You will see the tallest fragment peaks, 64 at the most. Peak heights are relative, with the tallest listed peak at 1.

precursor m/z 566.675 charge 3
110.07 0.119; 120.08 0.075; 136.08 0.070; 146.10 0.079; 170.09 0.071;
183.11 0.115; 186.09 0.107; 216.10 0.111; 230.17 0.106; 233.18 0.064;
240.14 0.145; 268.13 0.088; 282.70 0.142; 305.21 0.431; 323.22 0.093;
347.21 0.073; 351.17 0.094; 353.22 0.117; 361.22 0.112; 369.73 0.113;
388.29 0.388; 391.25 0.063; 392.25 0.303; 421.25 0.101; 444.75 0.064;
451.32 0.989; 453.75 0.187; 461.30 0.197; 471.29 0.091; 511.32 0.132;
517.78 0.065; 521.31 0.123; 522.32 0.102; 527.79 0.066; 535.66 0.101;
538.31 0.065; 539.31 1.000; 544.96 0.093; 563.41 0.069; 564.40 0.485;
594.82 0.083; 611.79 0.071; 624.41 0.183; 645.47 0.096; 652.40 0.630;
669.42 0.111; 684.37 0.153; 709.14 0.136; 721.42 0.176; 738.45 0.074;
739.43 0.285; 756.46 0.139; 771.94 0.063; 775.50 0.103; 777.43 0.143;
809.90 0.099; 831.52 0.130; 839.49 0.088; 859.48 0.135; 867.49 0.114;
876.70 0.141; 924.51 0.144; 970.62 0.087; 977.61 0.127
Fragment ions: y1 = 451.32, y2 = 564.40, y2++ = 282.70, y5 = 831.52, b1 = 392.25, b2 = 539.31, b3 = 652.40, b4 = 739.43, b5 = 867.49, b6 = 924.51, b2-H2O = 521.31, b4-H2O = 721.42, a2 = 511.32, a3 = 624.41, QG internal = 186.09, SQ internal = 216.10, Imm-F = 120.08, tag ion = 305.21
Leading candidate: [+304.2071]-SFLSQGQ[-17.0265]VLK[+304.2071]
How sure: 0.75
Alternatives: something else (prob. 0.25)

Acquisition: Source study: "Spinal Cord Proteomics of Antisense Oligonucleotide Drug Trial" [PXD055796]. The specimen is from Homo sapiens. Experimental condition: run type: fraction series; material: spinal cord tissue; extract: high-pH reversed-phase peptide fraction; fraction: 25. Digestion enzyme: trypsin. Spectra from Orbitrap Astral, fragmentation method HCD.